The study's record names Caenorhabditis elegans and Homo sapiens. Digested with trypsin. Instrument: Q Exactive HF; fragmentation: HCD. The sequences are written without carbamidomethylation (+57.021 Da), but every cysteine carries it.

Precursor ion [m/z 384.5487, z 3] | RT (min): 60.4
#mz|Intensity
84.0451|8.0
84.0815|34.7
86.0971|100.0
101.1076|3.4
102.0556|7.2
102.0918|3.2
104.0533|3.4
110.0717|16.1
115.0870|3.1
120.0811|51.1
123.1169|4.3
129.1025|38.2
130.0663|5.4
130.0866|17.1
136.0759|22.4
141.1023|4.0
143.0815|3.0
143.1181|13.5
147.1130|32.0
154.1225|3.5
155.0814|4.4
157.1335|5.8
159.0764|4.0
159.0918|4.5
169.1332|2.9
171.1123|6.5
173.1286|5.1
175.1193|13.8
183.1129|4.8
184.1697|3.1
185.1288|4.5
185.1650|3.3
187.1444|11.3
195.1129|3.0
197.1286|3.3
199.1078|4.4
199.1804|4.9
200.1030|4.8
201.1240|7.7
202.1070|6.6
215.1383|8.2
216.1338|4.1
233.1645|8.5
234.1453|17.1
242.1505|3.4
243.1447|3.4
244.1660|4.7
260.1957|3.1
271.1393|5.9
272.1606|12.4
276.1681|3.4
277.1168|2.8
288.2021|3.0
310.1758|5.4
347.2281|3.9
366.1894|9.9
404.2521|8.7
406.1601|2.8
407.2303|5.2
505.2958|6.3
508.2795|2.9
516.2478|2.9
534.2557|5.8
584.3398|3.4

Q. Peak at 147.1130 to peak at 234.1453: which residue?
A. The gap equals 87.0323 and corresponds to serine (S), which has a residue mass of 87.0320.

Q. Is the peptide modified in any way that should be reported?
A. No, there is none to report.

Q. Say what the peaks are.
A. {"immonium L/I": 86.0971, "immonium F": 120.0811, "y1-H2O": 129.1025, "immonium K-NH3": 84.0815, "y1": 147.1130, "y2": 234.1453, "y1-NH3": 130.0866, "int GL-CO": 143.1181, "int ITG": 272.1606, "int IT-CO": 187.1444, "b6-NH3^2": 366.1894, "y4": 404.2521, "int IT": 215.1383, "immonium E-H2O": 84.0451, "int LS": 201.1240, "immonium E": 102.0556, "int GL": 171.1123, "y5": 505.2958, "b4": 534.2557, "int LS-CO": 173.1286, "int LS-H2O": 183.1129, "y2-H2O": 216.1338, "int TG": 159.0764, "y3": 347.2281, "b2": 276.1681, "a1": 101.1076, "int IT-H2O": 197.1286, "b4-H2O": 516.2478, "int FE": 277.1168, "int FEE": 406.1601}

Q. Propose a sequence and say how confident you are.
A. KFEEITGLSK (99%)